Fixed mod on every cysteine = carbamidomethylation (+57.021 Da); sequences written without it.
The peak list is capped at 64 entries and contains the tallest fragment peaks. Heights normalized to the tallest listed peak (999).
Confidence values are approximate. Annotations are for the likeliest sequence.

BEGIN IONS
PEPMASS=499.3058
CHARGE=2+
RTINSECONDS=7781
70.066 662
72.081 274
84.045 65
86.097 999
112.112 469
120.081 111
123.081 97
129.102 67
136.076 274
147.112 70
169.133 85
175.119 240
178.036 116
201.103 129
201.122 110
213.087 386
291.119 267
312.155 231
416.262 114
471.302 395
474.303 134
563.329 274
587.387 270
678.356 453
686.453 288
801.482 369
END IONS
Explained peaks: y1 at 175.119; y4 at 474.303; y5 at 587.387; y6 at 686.453; y7 at 801.482; b3 at 312.155; a2 at 169.133; LS internal at 201.122; PD internal at 213.087; immonium P at 70.066; immonium V at 72.081; immonium L/I at 86.097
Best candidate: VPDVLSLVR
Estimated confidence: 99%
Runners-up: none
Elemental formula: C45H80N12O13; Monoisotopic mass: 996.5968 Da; Precursor error: +0.3 ppm; Bonds covered: 5 of 8; Protein's organism: Mus musculus; Precursor neutral mass: 996.597 Da

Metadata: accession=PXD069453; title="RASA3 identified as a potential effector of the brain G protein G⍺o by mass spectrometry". The sample originates from Mus musculus. Experimental condition: material: whole brain lysate immunoprecipitate; treatment: control IgG IP; extract: gel plug in-gel tryptic digest. Enzyme used for proteolysis: trypsin. Acquisition was done on Q Exactive Plus.